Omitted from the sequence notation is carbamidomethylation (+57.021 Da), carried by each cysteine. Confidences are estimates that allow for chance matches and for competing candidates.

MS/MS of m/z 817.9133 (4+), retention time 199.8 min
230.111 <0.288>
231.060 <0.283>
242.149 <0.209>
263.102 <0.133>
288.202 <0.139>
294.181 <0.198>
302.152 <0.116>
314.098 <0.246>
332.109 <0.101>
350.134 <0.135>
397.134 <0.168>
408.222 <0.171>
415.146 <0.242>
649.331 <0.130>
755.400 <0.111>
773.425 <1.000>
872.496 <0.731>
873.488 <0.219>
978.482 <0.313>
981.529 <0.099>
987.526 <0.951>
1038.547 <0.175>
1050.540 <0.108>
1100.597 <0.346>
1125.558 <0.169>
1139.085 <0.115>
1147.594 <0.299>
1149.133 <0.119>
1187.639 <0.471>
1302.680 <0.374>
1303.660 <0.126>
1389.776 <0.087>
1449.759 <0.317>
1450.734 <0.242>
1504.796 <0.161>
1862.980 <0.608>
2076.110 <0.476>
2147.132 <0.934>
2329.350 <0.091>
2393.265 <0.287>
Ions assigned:
y2 +FK	294.181
y3 +N	408.222
y11	1389.776
y12 +D	1504.796
y15 +TEK	1862.980
y16^2+ +V	981.529
y17 +N	2076.110
y17^2+	1038.547
y18 +A	2147.132
y19^2+ +F	1147.594
y20 +V	2393.265
b2 +DD	231.060
b3 +T	332.109
y19-NH3^2+	1139.085
b3-H2O	314.098
b4-H2O	415.146
internal AMV	302.152
Proposed sequence: DDTTQIAMVFANVTEKDIILRDELENFK, probability 0.90
Matched intensity: 40% | Backbone bonds with an ion: 12 of 27 | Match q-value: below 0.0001 | Observed mass: 3267.624 Da | Order not shown by the fragments: T4-M8, T14-K16, I18-E25, F27-K28

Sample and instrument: Sample from Schistosoma mansoni. Sample conditions: material: male head; time: adult, 45 days after mouse infection; sex: male. The digest was prepared with trypsin.